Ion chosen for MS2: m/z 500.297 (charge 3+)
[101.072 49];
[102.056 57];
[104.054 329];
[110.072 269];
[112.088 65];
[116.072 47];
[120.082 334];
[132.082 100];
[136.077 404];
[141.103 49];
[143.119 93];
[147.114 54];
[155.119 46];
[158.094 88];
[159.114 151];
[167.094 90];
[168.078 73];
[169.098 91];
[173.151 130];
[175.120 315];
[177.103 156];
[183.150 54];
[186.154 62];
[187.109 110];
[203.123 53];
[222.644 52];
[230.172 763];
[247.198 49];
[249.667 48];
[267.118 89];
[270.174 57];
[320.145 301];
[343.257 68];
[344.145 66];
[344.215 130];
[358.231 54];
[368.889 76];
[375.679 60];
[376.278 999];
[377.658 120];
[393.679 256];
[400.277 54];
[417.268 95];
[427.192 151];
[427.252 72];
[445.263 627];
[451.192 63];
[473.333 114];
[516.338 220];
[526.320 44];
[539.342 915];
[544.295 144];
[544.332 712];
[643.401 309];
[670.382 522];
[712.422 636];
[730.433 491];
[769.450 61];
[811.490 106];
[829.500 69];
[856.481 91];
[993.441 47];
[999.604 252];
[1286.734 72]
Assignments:
  104.054 imm(M)
  136.077 imm(Y)
  159.114 internal VS-CO
  169.098 internal VS-H2O
  187.109 internal VS
  230.172 cleaved tag
  270.174 y2++
  344.215 b1+
  376.278 y1+
  417.268 a2+
  427.252 b2-H2O+
  445.263 b2+
  516.338 a3+
  526.320 b3-H2O+
  539.342 y2+
  544.332 b3+
  643.401 b4+
  670.382 y3+
  712.422 b5-H2O+
  730.433 b5+
  769.450 y4+
  811.490 b6-H2O+
  829.500 b6+
  856.481 y5+
Proposed peptide: [TMT6plex]-NTVVSVMYK[TMT6plex] (confidence 0.99)
Elemental formula: C62[13C]8H117N13[15N]2O18S
Matched intensity: 65%
Backbone bonds with an ion: 8 of 8
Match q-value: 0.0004
Order not shown by the fragments: none

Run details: Origin (species): Cupriavidus necator H16. Digestion enzyme: trypsin. Mass spectrometer used: Q Exactive. Multiply charged fragments may be listed at their singly charged m/z, since the data were charge-deconvoluted.